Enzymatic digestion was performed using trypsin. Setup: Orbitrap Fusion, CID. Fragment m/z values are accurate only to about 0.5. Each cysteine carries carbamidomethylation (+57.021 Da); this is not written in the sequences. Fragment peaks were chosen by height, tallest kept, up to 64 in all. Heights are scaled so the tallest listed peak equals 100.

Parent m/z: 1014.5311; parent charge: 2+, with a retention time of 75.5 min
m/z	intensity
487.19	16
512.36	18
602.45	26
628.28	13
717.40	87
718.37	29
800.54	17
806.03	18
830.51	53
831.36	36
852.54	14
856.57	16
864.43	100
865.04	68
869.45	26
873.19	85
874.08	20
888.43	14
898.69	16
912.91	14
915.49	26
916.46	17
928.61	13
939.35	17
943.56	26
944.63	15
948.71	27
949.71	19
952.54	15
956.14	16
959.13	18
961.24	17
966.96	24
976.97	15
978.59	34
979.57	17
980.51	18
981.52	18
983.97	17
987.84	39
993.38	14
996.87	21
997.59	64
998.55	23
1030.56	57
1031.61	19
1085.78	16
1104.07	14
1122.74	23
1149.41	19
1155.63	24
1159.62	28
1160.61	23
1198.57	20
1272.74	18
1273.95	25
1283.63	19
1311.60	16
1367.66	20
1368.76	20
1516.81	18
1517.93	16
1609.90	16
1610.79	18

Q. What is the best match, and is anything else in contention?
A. AQQAIDELESLLDDLQAR
Probability correct: 0.99

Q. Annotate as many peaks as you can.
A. 717.40 is y6; 1030.56 is y9; 830.51 is y7; 831.36 is y7 isotope; 718.37 is y6 isotope; 1159.62 is y10; 602.45 is y5; 869.45 is b8; 943.56 is y8; 1160.61 is y10 isotope; 1198.57 is b11; 1031.61 is y9 isotope; 980.51 is b9-H2O; 1516.81 is y13; 1272.74 is y11; 512.36 is b5; 1517.93 is y13 isotope; 1311.60 is b12; 944.63 is y8 isotope; 852.54 is b8-NH3

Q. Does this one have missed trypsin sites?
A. Missed sites: 0.

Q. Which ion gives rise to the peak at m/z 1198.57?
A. m/z: 1198.57 | Ion: b11 | Description: the first 11 residues (AQQAIDELESL), charge 1+

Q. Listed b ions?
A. b5, b8, b11 and b12.

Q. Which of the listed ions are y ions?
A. y5, y6, y7, y8, y9, y10, y11 and y13.